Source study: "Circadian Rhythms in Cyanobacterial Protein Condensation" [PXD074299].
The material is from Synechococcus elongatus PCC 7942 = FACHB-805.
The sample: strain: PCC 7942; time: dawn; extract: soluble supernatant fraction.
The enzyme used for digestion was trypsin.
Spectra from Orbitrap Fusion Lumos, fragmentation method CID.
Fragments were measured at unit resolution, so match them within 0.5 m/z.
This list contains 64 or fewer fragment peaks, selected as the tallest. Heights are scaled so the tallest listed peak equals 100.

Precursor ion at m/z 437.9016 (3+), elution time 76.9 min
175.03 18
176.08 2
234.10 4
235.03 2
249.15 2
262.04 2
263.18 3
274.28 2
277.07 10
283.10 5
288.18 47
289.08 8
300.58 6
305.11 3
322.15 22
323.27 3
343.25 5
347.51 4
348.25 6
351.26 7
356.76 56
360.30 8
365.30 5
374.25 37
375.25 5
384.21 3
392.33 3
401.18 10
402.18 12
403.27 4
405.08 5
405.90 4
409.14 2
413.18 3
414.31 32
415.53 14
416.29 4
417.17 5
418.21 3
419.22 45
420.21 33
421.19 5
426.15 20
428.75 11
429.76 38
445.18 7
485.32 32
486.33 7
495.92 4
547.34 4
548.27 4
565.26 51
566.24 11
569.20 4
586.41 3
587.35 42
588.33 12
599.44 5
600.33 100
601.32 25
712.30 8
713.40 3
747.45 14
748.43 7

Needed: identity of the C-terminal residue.
Arginine, i.e. R.

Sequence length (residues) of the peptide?
The peptide has 9 residues.

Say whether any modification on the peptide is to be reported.
Yes, the peptide is modified: a TMT 6/10/11-plex tag on the N-terminus.

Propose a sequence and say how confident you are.
[TMT6plex]-LAADFENFR (0.99)

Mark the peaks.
{"175.03": "y1", "322.15": "y2", "565.26": "y4", "283.10": "y4(2+)", "712.30": "y5", "356.76": "y5(2+)", "343.25": "b1", "600.33": "b4", "747.45": "b5", "374.25": "b5(2+)", "305.11": "y2-NH3", "419.22": "y3-NH3", "429.76": "b6-H2O(2+)", "414.31": "b2 or y6(2+)", "485.32": "b3 or y8(2+)", "566.24": "y4+i", "601.32": "b4+i", "713.40": "y5+i", "748.43": "b5+i"}

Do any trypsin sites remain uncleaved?
Count: 0.

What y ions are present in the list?
y1, y2, y4 and y5.

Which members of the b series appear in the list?
b1, b4 and b5.

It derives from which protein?
Protein GrpE (grpE, Q59984), residues 67 to 75; it is shared, with other genes numbering 1.